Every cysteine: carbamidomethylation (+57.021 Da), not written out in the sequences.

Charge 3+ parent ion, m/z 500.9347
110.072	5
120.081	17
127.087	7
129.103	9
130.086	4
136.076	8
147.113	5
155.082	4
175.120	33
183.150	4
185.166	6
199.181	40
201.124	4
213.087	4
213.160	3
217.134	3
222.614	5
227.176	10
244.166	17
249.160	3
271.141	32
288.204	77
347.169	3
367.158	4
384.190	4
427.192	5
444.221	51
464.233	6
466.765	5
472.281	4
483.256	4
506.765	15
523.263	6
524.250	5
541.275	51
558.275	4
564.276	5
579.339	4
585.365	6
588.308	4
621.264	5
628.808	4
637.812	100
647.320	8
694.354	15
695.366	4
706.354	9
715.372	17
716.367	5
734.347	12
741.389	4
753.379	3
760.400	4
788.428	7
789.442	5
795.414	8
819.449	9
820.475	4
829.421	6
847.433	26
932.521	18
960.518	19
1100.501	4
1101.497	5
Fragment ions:
y1 +R: 175.120
y3 +GD: 347.169
y4 +P: 444.221
y4++: 222.614
y5 +P: 541.275
y5++: 271.141
y7 +SL: 741.389
y9++ +RD: 506.765
y10++ +D: 564.276
y11++ +F: 637.812
y12++ +I: 694.354
b2 +LI: 227.176
b6: 760.400
b7 +S: 847.433
b8 +L: 960.518
y4-NH3: 427.192
y5-H2O: 523.263
y5-NH3: 524.250
y11-H2O++: 628.808
b7-H2O: 829.421
a2: 199.181
a8: 932.521
internal PG-CO: 127.087
internal PG: 155.082
internal SL: 201.124
F immonium: 120.081
Possible peptides: {"LIFDRDSLPPGDR": "confident, 99%"}
Modifications: none | Chemical formula: C66H105N19O21 | Calculated mass: 1499.7732 Da | Error: +6.0 ppm | Intensity explained: 62% | Organism: Homo sapiens | Neutral mass: 1499.782 Da | Stretches of unproven order: R5-D6, G11-D12

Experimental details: Biological source: Homo sapiens. The peptides result from digestion with trypsin. MS2 fragmentation method: HCD.